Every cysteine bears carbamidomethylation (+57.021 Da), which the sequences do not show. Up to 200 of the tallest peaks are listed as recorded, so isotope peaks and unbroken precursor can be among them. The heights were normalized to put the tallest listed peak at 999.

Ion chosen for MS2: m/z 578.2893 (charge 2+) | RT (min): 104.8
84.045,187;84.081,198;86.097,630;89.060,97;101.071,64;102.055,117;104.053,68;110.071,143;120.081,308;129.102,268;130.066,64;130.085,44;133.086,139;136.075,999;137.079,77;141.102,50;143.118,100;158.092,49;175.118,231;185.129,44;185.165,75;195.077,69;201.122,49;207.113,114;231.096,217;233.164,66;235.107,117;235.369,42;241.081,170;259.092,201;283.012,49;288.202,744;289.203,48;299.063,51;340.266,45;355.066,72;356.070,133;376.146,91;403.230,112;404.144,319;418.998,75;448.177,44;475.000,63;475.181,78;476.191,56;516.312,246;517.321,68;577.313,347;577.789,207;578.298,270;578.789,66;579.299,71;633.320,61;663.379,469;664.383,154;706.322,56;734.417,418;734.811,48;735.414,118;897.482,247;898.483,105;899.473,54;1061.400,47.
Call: EEYAFLDLR
Confidence: almost certain
Runners-up: none
Modified residues: none
Chemical formula: C53H78N12O17
Bonds covered: 7 of 8
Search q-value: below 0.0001
Source protein: Pseudouridine synthase (BATR1942_09460, A0ABN3ZA07)
Protein positions: 207-215
Species: Bacillus atrophaeus
Assignments:
ion	m/z
immonium E-H2O	84.05
immonium L/I	86.10
a1	102.06
immonium F	120.08
immonium Y	136.08
immonium Y isotope	137.08
y1-NH3	158.09
y1	175.12
internal YA-CO	207.11
a2	231.10
internal YA	235.11
b2-H2O	241.08
b2	259.09
y2	288.20
y2 isotope	289.20
y3	403.23
b3-H2O	404.14
b4-H2O	475.18
y4	516.31
y5	663.38
y5 isotope	664.38
y6	734.42
y6 isotope	735.41
y7	897.48
y7 isotope	898.48

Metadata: The sample under study is from Bacillus atrophaeus ATCC 9372. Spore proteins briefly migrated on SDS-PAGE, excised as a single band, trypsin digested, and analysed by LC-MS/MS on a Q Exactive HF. The sample: strain: ATCC 9372; material: spores; extract: SDS-PAGE single band, trypsin digest. enzyme=trypsin. The data come from Q Exactive HF.